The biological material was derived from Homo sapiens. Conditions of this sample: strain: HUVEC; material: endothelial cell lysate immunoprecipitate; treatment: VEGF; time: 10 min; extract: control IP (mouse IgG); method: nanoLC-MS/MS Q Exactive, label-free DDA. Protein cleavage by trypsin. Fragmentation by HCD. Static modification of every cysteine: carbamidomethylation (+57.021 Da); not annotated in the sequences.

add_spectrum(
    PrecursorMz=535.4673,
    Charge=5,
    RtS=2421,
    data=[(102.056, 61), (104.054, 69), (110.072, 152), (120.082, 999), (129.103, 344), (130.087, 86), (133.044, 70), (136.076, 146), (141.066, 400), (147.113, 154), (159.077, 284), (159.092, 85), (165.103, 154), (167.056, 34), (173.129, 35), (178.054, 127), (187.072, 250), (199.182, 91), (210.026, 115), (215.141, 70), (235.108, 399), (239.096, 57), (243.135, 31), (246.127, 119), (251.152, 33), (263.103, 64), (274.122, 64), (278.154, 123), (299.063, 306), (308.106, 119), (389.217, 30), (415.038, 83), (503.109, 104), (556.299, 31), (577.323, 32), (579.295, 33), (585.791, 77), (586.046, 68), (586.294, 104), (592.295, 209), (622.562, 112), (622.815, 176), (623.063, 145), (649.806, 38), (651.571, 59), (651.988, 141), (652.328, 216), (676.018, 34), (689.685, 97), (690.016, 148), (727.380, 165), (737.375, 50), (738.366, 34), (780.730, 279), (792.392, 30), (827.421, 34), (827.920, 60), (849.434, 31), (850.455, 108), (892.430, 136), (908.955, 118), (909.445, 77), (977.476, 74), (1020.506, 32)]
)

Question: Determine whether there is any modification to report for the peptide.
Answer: No, none to report.

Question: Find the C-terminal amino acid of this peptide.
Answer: Lysine, K.

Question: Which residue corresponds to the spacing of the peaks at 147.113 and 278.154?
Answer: The residue mass of methionine (M) is 131.040, which matches the gap of 131.041.

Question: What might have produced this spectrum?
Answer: ADFCIIHYAGKVDYKADEWLMK
Probability correct: 99%

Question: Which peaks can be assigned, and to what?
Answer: imm. E = 102.06 | imm. M = 104.05 | imm. H = 110.07 | imm. F = 120.08 | y1-H2O = 129.10 | y1-NH3 = 130.09 | imm. C(cam) = 133.04 | imm. Y = 136.08 | y1 = 147.11 | a2 = 159.08 | imm. W = 159.09 | b2 = 187.07 | internal YA = 235.11 | internal CI-CO = 246.13 | internal IH = 251.15 | internal DF = 263.10 | internal CI = 274.12 | y2 = 278.15 | internal FC = 308.11 | y4 = 577.32 | y9^2+ = 592.30 | y10^2+ = 649.81 | y16^3+ = 651.99 | y17^3+ = 689.69 | y17^3+ 13C = 690.02 | y18^3+ = 727.38 | y19^3+ = 780.73 | y14^2+ = 827.42 | y14^2+ 13C = 827.92 | y7 = 892.43 | y15^2+ = 908.96 | y16^2+ = 977.48 | y8 = 1020.51

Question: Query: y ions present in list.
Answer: y1, y2, y4, y7, y8, y9, y10, y14, y15, y16, y17, y18 and y19.

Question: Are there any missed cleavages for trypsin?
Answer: Missed after K11 and K15; count 2.